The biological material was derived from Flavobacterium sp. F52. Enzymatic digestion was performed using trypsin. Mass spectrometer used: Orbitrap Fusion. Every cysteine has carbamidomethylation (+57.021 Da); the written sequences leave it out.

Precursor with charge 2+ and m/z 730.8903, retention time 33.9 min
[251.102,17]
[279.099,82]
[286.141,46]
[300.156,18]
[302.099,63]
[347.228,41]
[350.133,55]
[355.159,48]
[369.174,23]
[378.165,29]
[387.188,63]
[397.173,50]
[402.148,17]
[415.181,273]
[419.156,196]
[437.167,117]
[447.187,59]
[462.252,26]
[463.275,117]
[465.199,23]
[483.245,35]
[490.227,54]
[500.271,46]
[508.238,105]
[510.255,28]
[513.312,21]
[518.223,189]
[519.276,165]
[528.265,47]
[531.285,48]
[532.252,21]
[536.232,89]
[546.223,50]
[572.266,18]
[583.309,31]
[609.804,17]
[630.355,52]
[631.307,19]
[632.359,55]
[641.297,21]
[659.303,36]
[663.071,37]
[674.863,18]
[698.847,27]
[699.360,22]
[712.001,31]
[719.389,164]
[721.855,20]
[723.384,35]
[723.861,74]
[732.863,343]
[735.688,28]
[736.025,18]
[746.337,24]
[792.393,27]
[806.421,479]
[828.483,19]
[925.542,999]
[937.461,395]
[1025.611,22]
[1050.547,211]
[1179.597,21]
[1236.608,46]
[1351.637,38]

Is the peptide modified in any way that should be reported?
The answer is no.

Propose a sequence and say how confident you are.
YDASVPVVVGEVAR - 99%

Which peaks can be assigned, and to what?
y9 (925.542), b4-H2O (419.156), b5-H2O (518.223), y9++ (463.275), b4 (437.167), a5 (508.238), b5 (536.232), b2 (279.099), b3 (350.133), y6 (630.355), y5 (531.285), y8 (828.483), int. EVA (300.156), a2 (251.102)